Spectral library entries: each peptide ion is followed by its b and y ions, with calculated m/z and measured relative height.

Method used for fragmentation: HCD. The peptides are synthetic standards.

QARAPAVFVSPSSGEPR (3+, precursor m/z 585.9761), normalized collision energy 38
175.119 81 y1
200.103 7 b2
272.172 100 y2
347.703 7 b7 2+
356.204 9 b3
365.180 16 y7 2+
401.214 7 y3
421.238 6 b8 2+
427.241 7 b4
514.288 8 b10 2+
545.268 30 y5
595.331 45 b6
632.300 49 y6
694.399 99 b7
729.353 80 y7
816.385 58 y8
841.468 70 b8
915.453 16 y9
1027.568 5 b10

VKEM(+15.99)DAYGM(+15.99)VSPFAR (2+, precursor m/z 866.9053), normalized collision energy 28
175.119 32 y1
228.171 58 b2
246.156 12 y2
357.213 47 b3
490.277 96 y4
504.249 11 b4
577.309 82 y5
619.276 49 b5
676.378 34 y6
690.313 31 b6
817.371 68 y14 2+
823.413 14 y7
853.376 39 b7
880.435 100 y8
1043.498 73 y9
1114.535 67 y10
1229.562 43 y11
1243.533 22 b11
1376.597 21 y12
1487.655 11 b13
1558.692 13 b14

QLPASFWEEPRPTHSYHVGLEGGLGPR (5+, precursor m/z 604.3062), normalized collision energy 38
165.100 4 y3 2+
175.119 73 y1
242.150 26 b2
272.172 16 y2
329.193 67 y3
339.203 7 b3
442.277 13 y4
499.299 16 y5
546.301 12 y11 2+
556.320 62 y6
644.006 7 y18 3+
644.340 8 b6
685.363 32 y7
730.035 10 y20 3+
770.383 7 b13 2+
798.447 17 y8
840.408 6 b22 3+
855.468 100 y9
948.468 6 b26 3+
954.537 40 y10
965.506 9 y18 2+
1091.596 7 y11
1094.548 7 y20 2+

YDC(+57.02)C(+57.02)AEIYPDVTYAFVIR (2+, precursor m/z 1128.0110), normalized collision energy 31
175.119 3 y1
279.098 4 b2
288.203 5 y2
439.128 10 b3
534.340 4 y4
799.239 16 b6
869.488 7 y7
912.323 4 b7
968.556 19 y8
1180.636 100 y10
1343.699 86 y11
1456.783 28 y12
1585.826 19 y13

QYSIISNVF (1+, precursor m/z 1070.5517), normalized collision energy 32
265.155 9 y2
292.129 91 b2
379.161 100 b3
466.230 5 y4
492.245 43 b4
605.329 9 b5
692.361 5 b6

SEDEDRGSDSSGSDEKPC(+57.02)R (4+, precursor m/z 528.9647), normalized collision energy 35
175.119 3 y1
217.082 23 b2
280.652 3 y4 2+
332.109 3 b3
345.174 9 y5 2+
402.687 4 y6 2+
432.202 39 y3
446.203 5 y7 2+
474.714 11 y8 2+
513.227 7 y14 3+
518.230 8 y9 2+
551.569 14 y15 3+
560.297 6 y4
561.746 11 y10 2+
594.583 15 y16 3+
632.926 100 y17 3+
675.940 19 y18 3+
689.340 4 y5
691.286 3 y13 2+
804.367 4 y6
891.399 3 y7
948.420 2 y8
1222.445 2 b12

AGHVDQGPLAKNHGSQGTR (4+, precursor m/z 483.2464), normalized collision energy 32
129.066 7 b2
175.119 17 y1
266.125 36 b3
333.154 12 b7 2+
333.188 13 y3
352.516 10 y10 3+
365.193 12 b4
371.683 13 y7 2+
422.562 60 y12 3+
441.569 16 y13 3+
442.562 12 b13 3+
461.569 13 b14 3+
480.220 25 b5
484.255 72 y14 3+
492.752 26 y9 2+
528.271 100 y10 2+
548.279 14 y5
555.620 15 y16 3+
584.813 60 y11 2+
605.300 41 y6
633.339 57 y12 2+
661.850 26 y13 2+
665.300 60 b7
742.359 22 y7
856.402 14 y8

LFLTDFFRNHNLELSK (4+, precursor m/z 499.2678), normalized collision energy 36
147.113 34 y1
234.145 72 y2
261.160 50 b2
347.229 46 y3
420.732 1 y7 2+
476.271 24 y4
507.260 3 y12 3+
540.943 5 y13 3+
555.804 5 y9 2+
578.637 2 y14 3+
589.356 20 y5
702.873 46 y11 2+
760.386 58 y12 2+
810.910 100 y13 2+
840.457 5 y7
867.452 10 y14 2+
1110.601 2 y9

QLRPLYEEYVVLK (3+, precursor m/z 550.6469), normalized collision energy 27
147.113 39 y1
229.670 2 y4 2+
242.150 4 b2
260.197 49 y2
304.698 10 b5 2+
311.202 11 y5 2+
359.265 45 y3
386.229 8 b6 2+
398.251 7 b3
440.245 2 y7 2+
450.751 10 b7 2+
458.334 36 y4
515.272 10 b8 2+
521.776 10 y8 2+
596.803 11 b9 2+
608.388 51 b5
621.397 83 y5
626.845 4 y10 2+
646.338 7 b10 2+
695.872 5 b11 2+
704.895 41 y11 2+
750.440 100 y6
761.437 25 y12 2+
771.451 24 b6
879.482 77 y7
900.494 13 b7
1029.536 13 b8
1042.546 17 y8
1192.600 6 b9
1291.668 2 b10

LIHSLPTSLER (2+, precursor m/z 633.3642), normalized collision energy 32
175.119 9 y1
227.175 3 b2
304.162 1 y2
351.693 1 y6 2+
364.234 33 b3
408.235 1 y7 2+
417.246 1 y3
451.266 14 b4
504.278 1 y4
520.280 100 y9 2+
564.350 5 b5
576.822 5 y10 2+
605.325 3 y5
702.378 84 y6
815.462 29 y7
902.494 71 y8
1039.553 19 y9
1091.609 1 b10
1152.637 1 y10

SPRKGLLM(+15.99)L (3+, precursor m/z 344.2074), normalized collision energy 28
132.102 26 y1
185.092 13 b2
279.137 3 y2
320.200 11 b6 2+
376.742 100 b7 2+
450.260 4 b8 2+
469.288 3 b4
526.310 5 b5
639.394 14 b6

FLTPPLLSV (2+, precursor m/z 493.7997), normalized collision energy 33
118.086 35 y1
205.118 100 y2
261.160 21 b2
318.202 5 y3
362.207 5 b3
528.339 5 y5
556.313 8 b5
625.392 25 y6
669.397 27 b6
782.481 8 b7